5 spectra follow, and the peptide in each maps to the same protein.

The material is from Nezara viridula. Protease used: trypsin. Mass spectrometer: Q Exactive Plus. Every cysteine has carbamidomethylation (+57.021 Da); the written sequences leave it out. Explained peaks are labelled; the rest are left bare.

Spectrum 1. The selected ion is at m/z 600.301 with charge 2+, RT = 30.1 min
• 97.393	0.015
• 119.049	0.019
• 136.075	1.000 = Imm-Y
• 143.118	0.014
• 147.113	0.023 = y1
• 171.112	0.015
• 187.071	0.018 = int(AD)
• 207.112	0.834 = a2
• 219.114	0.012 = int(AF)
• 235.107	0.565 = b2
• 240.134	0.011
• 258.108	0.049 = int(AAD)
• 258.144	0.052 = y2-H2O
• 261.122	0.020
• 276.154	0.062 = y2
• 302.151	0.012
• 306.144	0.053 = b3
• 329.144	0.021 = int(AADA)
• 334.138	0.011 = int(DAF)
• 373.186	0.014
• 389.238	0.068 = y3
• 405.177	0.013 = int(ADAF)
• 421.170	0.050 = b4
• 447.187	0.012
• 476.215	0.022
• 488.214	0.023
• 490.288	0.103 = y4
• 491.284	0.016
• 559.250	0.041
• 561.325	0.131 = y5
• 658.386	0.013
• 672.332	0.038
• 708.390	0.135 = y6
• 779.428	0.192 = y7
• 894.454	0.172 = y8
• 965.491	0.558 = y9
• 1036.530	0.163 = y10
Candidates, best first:
- YAADAFATIEK (0.99)

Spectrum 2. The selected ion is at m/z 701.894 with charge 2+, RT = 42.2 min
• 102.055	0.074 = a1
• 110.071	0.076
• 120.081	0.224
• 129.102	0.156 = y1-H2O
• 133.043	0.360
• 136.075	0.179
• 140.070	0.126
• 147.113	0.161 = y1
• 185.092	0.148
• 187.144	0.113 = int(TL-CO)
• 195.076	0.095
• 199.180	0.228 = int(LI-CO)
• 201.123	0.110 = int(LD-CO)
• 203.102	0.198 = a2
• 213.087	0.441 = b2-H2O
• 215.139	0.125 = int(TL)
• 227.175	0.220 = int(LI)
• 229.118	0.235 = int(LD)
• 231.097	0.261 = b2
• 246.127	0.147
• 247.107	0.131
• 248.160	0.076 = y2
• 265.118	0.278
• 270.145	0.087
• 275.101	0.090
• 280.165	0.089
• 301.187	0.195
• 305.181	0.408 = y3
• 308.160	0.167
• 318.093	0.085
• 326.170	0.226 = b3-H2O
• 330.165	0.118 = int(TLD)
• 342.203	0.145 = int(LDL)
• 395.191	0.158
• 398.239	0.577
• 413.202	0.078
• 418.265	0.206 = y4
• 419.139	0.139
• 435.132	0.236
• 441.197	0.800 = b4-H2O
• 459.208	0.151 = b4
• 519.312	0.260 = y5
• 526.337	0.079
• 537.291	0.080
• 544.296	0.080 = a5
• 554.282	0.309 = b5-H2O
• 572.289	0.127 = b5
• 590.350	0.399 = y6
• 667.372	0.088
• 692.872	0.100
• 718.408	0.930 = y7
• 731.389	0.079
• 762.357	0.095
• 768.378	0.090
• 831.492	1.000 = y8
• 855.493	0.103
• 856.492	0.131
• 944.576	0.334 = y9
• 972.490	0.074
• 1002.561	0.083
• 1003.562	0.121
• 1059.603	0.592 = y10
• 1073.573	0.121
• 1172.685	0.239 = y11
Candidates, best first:
- ETLDLIQATIGTK (0.99)
Probable second peptide in the scan: EYCITSDDIFSLEKPPGK, charge 3, m/z 700.34; its peaks: 301.187 -> y3, 398.239 -> y4, 526.337 -> y5, 855.493 -> y8, 1002.561 -> y9

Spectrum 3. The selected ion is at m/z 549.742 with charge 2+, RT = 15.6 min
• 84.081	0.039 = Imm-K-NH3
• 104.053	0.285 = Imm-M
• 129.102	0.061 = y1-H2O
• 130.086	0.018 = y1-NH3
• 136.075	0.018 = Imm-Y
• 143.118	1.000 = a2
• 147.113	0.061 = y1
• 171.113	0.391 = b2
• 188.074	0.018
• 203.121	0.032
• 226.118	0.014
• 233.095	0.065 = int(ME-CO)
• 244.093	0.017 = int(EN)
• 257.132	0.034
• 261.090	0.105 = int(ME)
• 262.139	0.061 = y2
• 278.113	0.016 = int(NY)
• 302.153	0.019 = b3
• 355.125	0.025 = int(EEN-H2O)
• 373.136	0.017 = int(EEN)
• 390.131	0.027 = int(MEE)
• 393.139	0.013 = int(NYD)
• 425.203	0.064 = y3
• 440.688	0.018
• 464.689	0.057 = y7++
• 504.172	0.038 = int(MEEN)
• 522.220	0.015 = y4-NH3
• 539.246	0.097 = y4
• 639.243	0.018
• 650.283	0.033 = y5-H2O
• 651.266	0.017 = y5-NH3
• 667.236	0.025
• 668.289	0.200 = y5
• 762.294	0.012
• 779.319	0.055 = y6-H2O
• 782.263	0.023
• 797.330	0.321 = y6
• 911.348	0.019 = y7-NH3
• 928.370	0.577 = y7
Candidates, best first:
- AVMEENYDK (0.99)

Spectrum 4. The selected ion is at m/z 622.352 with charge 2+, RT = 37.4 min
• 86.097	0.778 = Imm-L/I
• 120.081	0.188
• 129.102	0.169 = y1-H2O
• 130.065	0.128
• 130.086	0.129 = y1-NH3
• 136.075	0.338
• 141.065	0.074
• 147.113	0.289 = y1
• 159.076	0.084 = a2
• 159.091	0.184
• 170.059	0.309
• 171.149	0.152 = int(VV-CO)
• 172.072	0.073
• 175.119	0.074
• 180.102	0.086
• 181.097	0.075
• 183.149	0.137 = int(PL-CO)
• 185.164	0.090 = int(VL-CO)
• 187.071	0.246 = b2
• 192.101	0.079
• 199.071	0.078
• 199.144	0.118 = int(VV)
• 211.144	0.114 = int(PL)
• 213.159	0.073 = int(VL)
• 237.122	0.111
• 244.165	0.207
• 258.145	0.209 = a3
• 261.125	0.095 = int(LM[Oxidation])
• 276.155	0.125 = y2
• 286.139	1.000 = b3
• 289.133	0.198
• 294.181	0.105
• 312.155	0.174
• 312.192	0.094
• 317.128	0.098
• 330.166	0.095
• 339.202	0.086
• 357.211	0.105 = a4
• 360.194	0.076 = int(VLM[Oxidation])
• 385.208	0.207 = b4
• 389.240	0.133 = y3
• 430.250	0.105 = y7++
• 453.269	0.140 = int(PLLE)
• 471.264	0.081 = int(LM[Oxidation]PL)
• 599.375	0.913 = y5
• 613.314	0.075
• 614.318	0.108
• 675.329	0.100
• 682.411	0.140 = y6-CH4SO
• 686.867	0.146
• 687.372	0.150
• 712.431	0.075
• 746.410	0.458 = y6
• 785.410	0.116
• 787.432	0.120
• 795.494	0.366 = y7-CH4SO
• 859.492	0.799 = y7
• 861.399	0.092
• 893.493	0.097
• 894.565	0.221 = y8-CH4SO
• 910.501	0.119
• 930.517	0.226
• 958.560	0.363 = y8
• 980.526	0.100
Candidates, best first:
- ADVVLM[Oxidation]PLLEK (0.99)

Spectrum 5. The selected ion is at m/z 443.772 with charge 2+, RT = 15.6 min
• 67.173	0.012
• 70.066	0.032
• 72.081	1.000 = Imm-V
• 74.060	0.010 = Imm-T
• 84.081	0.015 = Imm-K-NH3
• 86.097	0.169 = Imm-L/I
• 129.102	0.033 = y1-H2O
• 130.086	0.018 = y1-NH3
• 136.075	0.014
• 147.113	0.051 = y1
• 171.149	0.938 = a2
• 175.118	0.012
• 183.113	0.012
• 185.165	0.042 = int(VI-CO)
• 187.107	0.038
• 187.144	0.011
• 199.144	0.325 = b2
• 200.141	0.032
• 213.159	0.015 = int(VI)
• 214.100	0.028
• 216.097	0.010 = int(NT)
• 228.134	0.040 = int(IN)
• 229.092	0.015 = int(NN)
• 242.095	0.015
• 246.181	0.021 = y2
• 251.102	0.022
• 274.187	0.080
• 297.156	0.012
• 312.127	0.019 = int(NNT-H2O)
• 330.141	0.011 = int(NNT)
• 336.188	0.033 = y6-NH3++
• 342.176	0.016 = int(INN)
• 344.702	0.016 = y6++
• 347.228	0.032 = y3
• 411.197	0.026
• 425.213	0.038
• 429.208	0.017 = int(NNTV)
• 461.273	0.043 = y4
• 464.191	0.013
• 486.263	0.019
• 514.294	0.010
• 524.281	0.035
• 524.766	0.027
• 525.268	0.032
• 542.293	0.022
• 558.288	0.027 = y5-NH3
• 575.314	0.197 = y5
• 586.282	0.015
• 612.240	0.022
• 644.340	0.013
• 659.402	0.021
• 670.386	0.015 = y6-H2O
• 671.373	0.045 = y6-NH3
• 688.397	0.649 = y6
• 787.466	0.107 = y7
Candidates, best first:
- VVINNTVK (0.99)

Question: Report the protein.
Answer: Neuropeptide (NEZAVI_LOCUS15863, A0A9P0HVU8).

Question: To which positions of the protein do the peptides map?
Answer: YAADAFATIEK (53-63), ETLDLIQATIGTK (86-98), AVMEENYDK (208-216), ADVVLMPLLEK (253-263), VVINNTVK (277-284).

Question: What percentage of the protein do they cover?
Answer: Coverage 17% (52/310 residues).